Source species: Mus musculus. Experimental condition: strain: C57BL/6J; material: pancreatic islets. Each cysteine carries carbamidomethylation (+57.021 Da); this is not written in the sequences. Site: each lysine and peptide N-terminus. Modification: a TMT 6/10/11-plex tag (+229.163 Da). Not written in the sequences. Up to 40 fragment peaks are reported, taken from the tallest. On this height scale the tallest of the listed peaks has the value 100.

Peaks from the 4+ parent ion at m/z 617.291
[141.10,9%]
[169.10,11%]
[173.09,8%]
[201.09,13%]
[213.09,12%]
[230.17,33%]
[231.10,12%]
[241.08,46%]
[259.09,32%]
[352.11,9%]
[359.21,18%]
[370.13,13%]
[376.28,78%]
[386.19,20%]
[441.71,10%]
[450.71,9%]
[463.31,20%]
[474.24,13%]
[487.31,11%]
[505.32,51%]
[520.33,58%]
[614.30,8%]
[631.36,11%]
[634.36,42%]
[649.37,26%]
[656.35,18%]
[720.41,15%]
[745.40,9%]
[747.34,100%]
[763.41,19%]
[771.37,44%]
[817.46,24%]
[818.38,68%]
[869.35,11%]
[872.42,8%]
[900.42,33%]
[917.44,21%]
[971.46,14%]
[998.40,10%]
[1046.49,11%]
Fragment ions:
376.28,y1 +K
463.31,y2 +S
520.33,y3 +G
649.37,y4 +E
720.41,y5 +A
817.46,y6 +P
359.21,b1 +E
474.24,b2 +N(deam)
747.34,b5 +GTD
818.38,b6 +A
917.44,b7 +V
1046.49,b8 +Q(deam)
631.36,y4-H2O
614.30,b4-H2O
900.42,b7-NH3
141.10,int. PA-CO
169.10,int. PA
173.09,int. AE-CO
201.09,int. AE
231.10,int. Q(deam)E-CO
241.08,int. Q(deam)E-H2O
259.09,int. Q(deam)E
230.17,tag ion
Ranked matches:
1. EN(deam)GTDAVQ(deam)EEEESPAEGSK [98%]
PTMs: deamidation on N2 and deamidation on Q8 | Elemental formula: C95[13C]8H162N22[15N]2O45 | Calculated mass: 2465.1335 Da | Matched intensity: 68% | Cleavages seen: 12 of 18 | Protein: Hypoxia up-regulated protein 1 (Hyou1, Q9JKR6) | Protein positions: 595-613 | Neutral mass: 2465.135 Da | Residues the ladder does not order: G3-D5, E9-S13